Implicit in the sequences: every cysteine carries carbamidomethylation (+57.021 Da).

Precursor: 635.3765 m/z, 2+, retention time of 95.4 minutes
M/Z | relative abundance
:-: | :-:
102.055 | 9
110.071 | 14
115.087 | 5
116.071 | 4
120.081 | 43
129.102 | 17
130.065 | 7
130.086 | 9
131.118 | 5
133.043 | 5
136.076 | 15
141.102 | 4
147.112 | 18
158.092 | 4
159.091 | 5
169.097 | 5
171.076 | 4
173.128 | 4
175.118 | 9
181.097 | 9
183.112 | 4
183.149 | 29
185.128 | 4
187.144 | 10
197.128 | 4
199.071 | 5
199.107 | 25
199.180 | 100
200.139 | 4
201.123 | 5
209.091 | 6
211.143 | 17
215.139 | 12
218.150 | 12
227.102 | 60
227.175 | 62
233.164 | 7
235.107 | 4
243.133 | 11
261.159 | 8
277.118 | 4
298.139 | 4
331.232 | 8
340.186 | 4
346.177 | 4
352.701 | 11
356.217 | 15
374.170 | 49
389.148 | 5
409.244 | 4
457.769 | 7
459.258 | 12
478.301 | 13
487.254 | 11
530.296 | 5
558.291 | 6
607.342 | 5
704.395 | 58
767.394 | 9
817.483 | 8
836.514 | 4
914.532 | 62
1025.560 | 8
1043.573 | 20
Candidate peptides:
1. ILEPLPEFLAK (prob. 99%)
Mods: none
Theoretical neutral mass: 1268.7380 Da
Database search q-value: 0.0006
Source protein: leucine--tRNA ligase (bma-lars-1, A0A0J9XTF3)
Taxon: Brugia malayi
Explained peaks:
mz,ion
147.11,y1
218.15,y2
331.23,y3
478.30,y4
607.34,y5
704.40,y6
352.70,y6^2
817.48,y7
409.24,y7^2
914.53,y8
457.77,y8^2
1043.57,y9
227.18,b2
356.22,b3
129.10,y1-18
130.09,y1-17
200.14,y2-18
201.12,y2-17
1025.56,y9-18
199.18,a2
183.15,int PL-28
185.13,int LA
199.11,int EP-28
209.09,int EP-18
211.14,int PL
215.14,int LE-28
227.10,int EP
233.16,int FL-28
243.13,int LE
261.16,int FL
277.12,int EF
340.19,int LEP
374.17,int PEF
487.25,int LPEF
558.29,int PEFLA
102.06,E immonium
120.08,F immonium

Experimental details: Material from Brugia malayi was analysed. Experimental condition: material: microfilariae; time: microfilariae; treatment: PNGase F deglycosylation in 18O water; extract: total tryptic peptides (no enrichment). The digest was prepared with trypsin. The instrument was Q Exactive, and the fragmentation method was HCD.